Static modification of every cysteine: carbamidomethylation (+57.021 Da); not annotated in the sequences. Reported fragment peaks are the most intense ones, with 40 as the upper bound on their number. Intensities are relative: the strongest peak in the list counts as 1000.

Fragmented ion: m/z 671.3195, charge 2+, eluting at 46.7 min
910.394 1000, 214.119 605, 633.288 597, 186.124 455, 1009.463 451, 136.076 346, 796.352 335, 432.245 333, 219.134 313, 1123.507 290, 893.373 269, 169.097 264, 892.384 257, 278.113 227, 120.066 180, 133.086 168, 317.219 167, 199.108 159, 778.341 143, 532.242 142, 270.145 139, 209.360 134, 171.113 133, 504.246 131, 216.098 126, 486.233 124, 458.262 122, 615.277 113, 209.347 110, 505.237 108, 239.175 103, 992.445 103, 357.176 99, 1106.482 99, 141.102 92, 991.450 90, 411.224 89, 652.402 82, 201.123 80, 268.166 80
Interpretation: TPASFEYNVNVT
Confidence: high
Close rivals: -
Modified residues: none
Chemical formula: C60H88N14O21
Intensity explained: 85%
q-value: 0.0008
Taxon: Synechocystis sp.
Observed mass: 1340.624 Da
Order taken from the database: T1-P2
Ions assigned: 910.39 is b8; 214.12 is int(NV); 633.29 is b6; 186.12 is int(NV-CO); 1009.46 is b9; 136.08 is Y immonium; 796.35 is b7; 432.25 is y4; 219.13 is y2; 1123.51 is b10; 893.37 is b8-NH3; 169.10 is int(PA); 892.38 is b8-H2O; 278.11 is int(YN); 120.07 is y1; 199.11 is b2; 778.34 is b7-H2O; 532.24 is int(PASFE); 270.15 is b3; 171.11 is a2; 504.25 is b5; 486.23 is b5-H2O; 615.28 is b6-H2O; 992.45 is b9-NH3; 357.18 is b4; 1106.48 is b10-NH3; 141.10 is int(PA-CO); 991.45 is b9-H2O; 201.12 is y2-H2O

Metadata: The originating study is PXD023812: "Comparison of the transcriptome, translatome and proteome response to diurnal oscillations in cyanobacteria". Sample from Synechocystis sp. PCC 6803 substr. GT-I. Sample conditions: strain: PCC 6803 substrain GT-I; material: cells; medium: BG-11; setting: turbidostat photobioreactor, artificial day-night light regime, 7% CO2. Cleaved with trypsin. Fragment spectra were generated by HCD and measured on Q Exactive HF.